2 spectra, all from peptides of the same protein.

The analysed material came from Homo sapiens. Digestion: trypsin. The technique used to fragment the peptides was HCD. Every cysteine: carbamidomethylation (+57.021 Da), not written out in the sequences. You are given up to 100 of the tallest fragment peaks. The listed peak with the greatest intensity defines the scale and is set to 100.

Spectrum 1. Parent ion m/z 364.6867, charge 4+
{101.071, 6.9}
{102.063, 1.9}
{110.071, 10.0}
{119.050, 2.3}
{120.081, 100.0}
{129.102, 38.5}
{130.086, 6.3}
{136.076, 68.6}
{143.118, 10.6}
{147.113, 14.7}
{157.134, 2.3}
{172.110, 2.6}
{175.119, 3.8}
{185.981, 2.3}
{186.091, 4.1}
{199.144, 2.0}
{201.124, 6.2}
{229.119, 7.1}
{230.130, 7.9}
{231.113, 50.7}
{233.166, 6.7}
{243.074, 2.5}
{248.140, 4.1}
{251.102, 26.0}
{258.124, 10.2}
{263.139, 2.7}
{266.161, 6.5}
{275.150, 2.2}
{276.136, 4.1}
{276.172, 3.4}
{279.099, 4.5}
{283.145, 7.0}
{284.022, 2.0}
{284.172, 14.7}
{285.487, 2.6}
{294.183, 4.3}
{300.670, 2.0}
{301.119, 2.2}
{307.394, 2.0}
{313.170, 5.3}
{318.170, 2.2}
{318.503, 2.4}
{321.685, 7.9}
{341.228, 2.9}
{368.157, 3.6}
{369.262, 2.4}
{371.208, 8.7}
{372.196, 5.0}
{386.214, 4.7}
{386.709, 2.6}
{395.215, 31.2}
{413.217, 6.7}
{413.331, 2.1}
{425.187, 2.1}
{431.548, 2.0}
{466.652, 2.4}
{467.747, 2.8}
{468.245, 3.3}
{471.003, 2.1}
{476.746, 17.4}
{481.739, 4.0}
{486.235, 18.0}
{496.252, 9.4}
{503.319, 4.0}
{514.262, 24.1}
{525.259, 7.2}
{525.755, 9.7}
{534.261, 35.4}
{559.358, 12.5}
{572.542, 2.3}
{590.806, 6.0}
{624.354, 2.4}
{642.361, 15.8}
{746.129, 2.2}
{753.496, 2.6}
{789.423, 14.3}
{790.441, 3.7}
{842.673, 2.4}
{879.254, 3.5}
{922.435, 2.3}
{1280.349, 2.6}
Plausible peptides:
* QFLDYFKTEHK, probability 99%
Peak identities: imm(F) = 120.081, imm(Y) = 136.076, y1-H2O = 129.102, y8 2+ = 534.261, y6 2+ = 395.215, DY-CO internal = 251.102, y4 = 514.262, b4-H2O = 486.235, y7 2+ = 476.746, y5 = 642.361, y1 = 147.113, y2 = 284.172, y6 = 789.423, b2-H2O = 258.124, imm(H) = 110.071, y8-NH3 2+ = 525.755, y4-H2O = 496.252, b3-H2O = 371.208, y5 2+ = 321.685, y8-H2O 2+ = 525.259, LD internal = 229.119, a1 = 101.071, y3 = 413.217, y2-H2O = 266.161, y1-NH3 = 130.086, LD-CO internal = 201.124, y9 2+ = 590.806, y5-NH3 2+ = 313.170, b3-NH3 = 372.196, y6-H2O 2+ = 386.214, DY internal = 279.099, a2 = 248.140, b2 = 276.136, TEH internal = 368.157, FK internal = 276.172, y7-H2O 2+ = 467.747, y6-NH3 2+ = 386.709, y5-H2O = 624.354, y7 3+ iso1 = 318.503, y7 3+ = 318.170

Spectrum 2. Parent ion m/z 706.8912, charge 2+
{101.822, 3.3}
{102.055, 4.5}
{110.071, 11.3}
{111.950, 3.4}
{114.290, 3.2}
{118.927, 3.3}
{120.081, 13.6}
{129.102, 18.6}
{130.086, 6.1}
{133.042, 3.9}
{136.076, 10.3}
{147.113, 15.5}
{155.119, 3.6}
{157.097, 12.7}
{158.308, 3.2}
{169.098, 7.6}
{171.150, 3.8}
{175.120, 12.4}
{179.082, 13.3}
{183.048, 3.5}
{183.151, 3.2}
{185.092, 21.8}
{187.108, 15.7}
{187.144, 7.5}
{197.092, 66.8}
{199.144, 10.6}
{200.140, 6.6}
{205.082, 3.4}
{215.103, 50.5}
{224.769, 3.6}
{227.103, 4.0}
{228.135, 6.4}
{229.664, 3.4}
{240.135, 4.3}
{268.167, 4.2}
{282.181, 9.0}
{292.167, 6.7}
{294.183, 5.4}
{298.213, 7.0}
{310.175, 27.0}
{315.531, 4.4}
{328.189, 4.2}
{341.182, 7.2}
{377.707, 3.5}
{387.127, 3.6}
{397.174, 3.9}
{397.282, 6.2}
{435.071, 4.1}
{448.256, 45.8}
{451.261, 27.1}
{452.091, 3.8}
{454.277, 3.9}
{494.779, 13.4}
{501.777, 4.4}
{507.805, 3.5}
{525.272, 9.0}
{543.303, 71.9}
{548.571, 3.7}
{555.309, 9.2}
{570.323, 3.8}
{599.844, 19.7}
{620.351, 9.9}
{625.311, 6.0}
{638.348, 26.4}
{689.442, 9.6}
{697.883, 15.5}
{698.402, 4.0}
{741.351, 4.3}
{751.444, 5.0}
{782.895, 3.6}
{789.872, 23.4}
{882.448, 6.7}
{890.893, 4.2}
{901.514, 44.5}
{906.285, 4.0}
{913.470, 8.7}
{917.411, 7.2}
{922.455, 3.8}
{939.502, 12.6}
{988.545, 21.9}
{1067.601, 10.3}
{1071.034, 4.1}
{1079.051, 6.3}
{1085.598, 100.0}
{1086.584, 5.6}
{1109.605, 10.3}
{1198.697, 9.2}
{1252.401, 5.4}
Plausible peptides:
* [+42.0106]-ATLPSPDKLPGFK, probability 99%
Peak identities: y10 = 1085.598, y10 2+ = 543.303, b2-H2O = 197.092, b2 = 215.103, y4 = 448.256, y8 = 901.514, y8 2+ = 451.261, b3-H2O = 310.175, PSPDKL internal = 638.348, y9 = 988.545, PS internal = 185.092, y11 2+ = 599.844, y1-H2O = 129.102, a2 = 187.108, prec-H2O 2+ = 697.883, y1 = 147.113, imm(F) = 120.081, y9 2+ = 494.779, PS-CO internal = 157.097, y10-H2O = 1067.601, y6 = 689.442, y11 = 1198.697, PDK internal = 341.182, y1-NH3 = 130.086, y2 = 294.183, LPG internal = 268.167, b3 = 328.189, PSPD internal = 397.174

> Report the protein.
Ubiquitin-like modifier-activating enzyme 1 (UBA1, P22314).

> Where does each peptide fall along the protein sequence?
ATLPSPDKLPGFK (831-843), QFLDYFKTEHK (974-984).

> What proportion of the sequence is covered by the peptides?
24 of 1058 residues (2%).